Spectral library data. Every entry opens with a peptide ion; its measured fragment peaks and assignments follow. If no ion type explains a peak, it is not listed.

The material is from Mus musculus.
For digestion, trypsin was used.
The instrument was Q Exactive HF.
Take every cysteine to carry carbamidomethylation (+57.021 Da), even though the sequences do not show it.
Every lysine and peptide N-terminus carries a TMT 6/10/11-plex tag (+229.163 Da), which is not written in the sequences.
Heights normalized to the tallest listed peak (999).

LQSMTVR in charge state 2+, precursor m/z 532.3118
m/z 101.072 intensiteit 123 "imm. Q"
m/z 104.053 intensiteit 164 "imm. M"
m/z 112.088 intensiteit 101 "imm. R-NH3"
m/z 157.109 intensiteit 14 "y1-H2O"
m/z 158.093 intensiteit 214 "y1-NH3"
m/z 173.129 intensiteit 100 "internal-TV-CO"
m/z 175.119 intensiteit 750 "y1"
m/z 198.087 intensiteit 21 "internal-QS-H2O"
m/z 201.123 intensiteit 63 "internal-TV"
m/z 205.101 intensiteit 15 "internal-MT-CO"
m/z 215.085 intensiteit 36 "internal-MT-H2O"
m/z 216.098 intensiteit 55 "internal-QS"
m/z 230.170 intensiteit 999 "intact tag"
m/z 233.096 intensiteit 15 "internal-MT"
m/z 257.161 intensiteit 80 "y2-NH3"
m/z 274.188 intensiteit 64 "y2"
m/z 302.117 intensiteit 48 "internal-SMT-H2O"
m/z 315.260 intensiteit 155 "a1"
m/z 320.127 intensiteit 39 "internal-SMT"
m/z 329.128 intensiteit 14 "internal-QSM-H2O"
m/z 343.254 intensiteit 213 "b1"
m/z 347.138 intensiteit 22 "internal-QSM"
m/z 358.208 intensiteit 57 "y3-NH3"
m/z 375.235 intensiteit 46 "y3"
m/z 443.318 intensiteit 20 "a2"
m/z 471.314 intensiteit 302 "b2"
m/z 489.248 intensiteit 16 "y4-NH3"
m/z 506.275 intensiteit 49 "y4"
m/z 530.350 intensiteit 67 "a3"
m/z 540.335 intensiteit 94 "b3-H2O"
m/z 558.345 intensiteit 440 "b3"
m/z 593.309 intensiteit 99 "y5"
m/z 661.391 intensiteit 136 "a4"
m/z 671.379 intensiteit 69 "b4-H2O"
m/z 689.387 intensiteit 298 "b4"
m/z 703.353 intensiteit 21 "y6-H2O"
m/z 704.343 intensiteit 41 "y6-NH3"
m/z 721.367 intensiteit 143 "y6"
m/z 762.439 intensiteit 115 "a5"
m/z 772.423 intensiteit 126 "b5-H2O"
m/z 790.434 intensiteit 216 "b5"
Reliability: confident, 99%

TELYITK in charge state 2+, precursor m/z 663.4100
m/z 102.056 intensiteit 16 "imm. E"
m/z 136.076 intensiteit 69 "imm. Y"
m/z 230.171 intensiteit 999 "intact tag"
m/z 303.223 intensiteit 17 "a1"
m/z 331.218 intensiteit 40 "b1"
m/z 376.276 intensiteit 323 "y1"
m/z 432.266 intensiteit 40 "a2"
m/z 442.250 intensiteit 15 "b2-H2O"
m/z 460.261 intensiteit 116 "b2"
m/z 477.324 intensiteit 89 "y2"
m/z 573.346 intensiteit 99 "b3"
m/z 590.410 intensiteit 36 "y3"
m/z 736.410 intensiteit 110 "b4"
m/z 753.470 intensiteit 45 "y4"
m/z 849.494 intensiteit 17 "b5"
Reliability: confident, 99%

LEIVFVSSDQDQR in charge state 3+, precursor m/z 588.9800
m/z 120.081 intensiteit 497 "imm. F"
m/z 175.119 intensiteit 58 "y1"
m/z 230.170 intensiteit 999 "intact tag"
m/z 286.151 intensiteit 51 "y2-NH3"
m/z 303.178 intensiteit 263 "y2"
m/z 315.259 intensiteit 43 "a1"
m/z 343.254 intensiteit 79 "b1"
m/z 444.302 intensiteit 37 "a2"
m/z 472.297 intensiteit 305 "b2"
m/z 546.263 intensiteit 95 "y4"
m/z 557.387 intensiteit 71 "a3"
m/z 585.382 intensiteit 338 "b3"
m/z 656.454 intensiteit 29 "a4"
m/z 661.291 intensiteit 30 "y5"
m/z 684.449 intensiteit 326 "b4"
m/z 748.321 intensiteit 35 "y6"
m/z 803.523 intensiteit 31 "a5"
m/z 831.518 intensiteit 90 "b5"
m/z 835.355 intensiteit 133 "y7"
Reliability: fairly confident, 90%

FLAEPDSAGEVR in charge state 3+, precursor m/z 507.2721
m/z 102.056 intensiteit 356 "imm. E"
m/z 112.087 intensiteit 68 "imm. R-NH3"
m/z 120.081 intensiteit 150 "imm. F"
m/z 158.093 intensiteit 160 "y1-NH3"
m/z 159.077 intensiteit 67 "internal-SA"
m/z 175.119 intensiteit 411 "y1"
m/z 185.092 intensiteit 176 "internal-PD-CO"
m/z 187.072 intensiteit 112 "internal-GE"
m/z 213.087 intensiteit 268 "internal-PD"
m/z 216.098 intensiteit 43 "internal-SAG"
m/z 230.170 intensiteit 968 "intact tag"
m/z 257.161 intensiteit 155 "y2-NH3"
m/z 258.109 intensiteit 46 "internal-AGE"
m/z 274.188 intensiteit 495 "y2"
m/z 282.108 intensiteit 92 "internal-PDS-H2O"
m/z 300.119 intensiteit 71 "internal-PDS"
m/z 345.140 intensiteit 57 "internal-SAGE"
m/z 349.244 intensiteit 223 "a1"
m/z 377.239 intensiteit 824 "b1"
m/z 443.224 intensiteit 48 "y4-NH3"
m/z 460.252 intensiteit 329 "y4"
m/z 462.328 intensiteit 192 "a2"
m/z 490.323 intensiteit 999 "b2"
m/z 531.289 intensiteit 178 "y5"
m/z 533.366 intensiteit 115 "a3"
m/z 561.361 intensiteit 739 "b3"
m/z 600.310 intensiteit 31 "y6-H2O"
m/z 618.321 intensiteit 531 "y6"
m/z 662.407 intensiteit 168 "a4"
m/z 690.403 intensiteit 386 "b4"
m/z 715.336 intensiteit 99 "y7-H2O"
m/z 733.349 intensiteit 315 "y7"
m/z 812.393 intensiteit 48 "y8-H2O"
m/z 830.402 intensiteit 130 "y8"
Reliability: confident, 99%